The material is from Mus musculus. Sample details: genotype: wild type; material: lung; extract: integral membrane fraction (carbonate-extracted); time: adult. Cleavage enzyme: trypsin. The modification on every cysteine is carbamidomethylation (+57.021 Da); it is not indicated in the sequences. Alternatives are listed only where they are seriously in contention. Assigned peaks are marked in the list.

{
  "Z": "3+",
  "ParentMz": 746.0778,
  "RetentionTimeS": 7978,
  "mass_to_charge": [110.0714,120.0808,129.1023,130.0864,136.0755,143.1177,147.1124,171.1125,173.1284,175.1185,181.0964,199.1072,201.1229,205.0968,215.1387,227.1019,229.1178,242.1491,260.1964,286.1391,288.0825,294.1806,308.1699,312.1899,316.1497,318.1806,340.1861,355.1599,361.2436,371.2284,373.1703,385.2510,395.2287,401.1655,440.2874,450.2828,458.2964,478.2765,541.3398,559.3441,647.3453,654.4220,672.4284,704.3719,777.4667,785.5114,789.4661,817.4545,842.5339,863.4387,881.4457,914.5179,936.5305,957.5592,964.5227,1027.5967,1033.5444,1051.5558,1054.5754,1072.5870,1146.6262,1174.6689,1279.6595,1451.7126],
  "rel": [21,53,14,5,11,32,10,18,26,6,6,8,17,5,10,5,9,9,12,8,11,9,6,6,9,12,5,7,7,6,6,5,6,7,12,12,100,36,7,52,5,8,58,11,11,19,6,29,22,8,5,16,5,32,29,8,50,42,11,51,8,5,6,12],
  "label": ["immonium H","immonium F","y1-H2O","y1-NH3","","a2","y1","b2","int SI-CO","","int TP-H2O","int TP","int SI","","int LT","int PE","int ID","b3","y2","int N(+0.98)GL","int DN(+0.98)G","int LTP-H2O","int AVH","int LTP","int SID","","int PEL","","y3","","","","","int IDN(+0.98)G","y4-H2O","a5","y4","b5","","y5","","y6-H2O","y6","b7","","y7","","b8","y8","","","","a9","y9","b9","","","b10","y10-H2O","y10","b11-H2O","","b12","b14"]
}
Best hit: GIAVHPELFSIDN(+0.98)GLLTPTLK [0.99]
PTMs: deamidation on N13
Molecular formula: C103H166N24O31
Precursor error: -1.6 ppm
Intensity explained: 83%
Backbone bonds with an ion: 17 of 20
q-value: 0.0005
Protein's organism: Mus musculus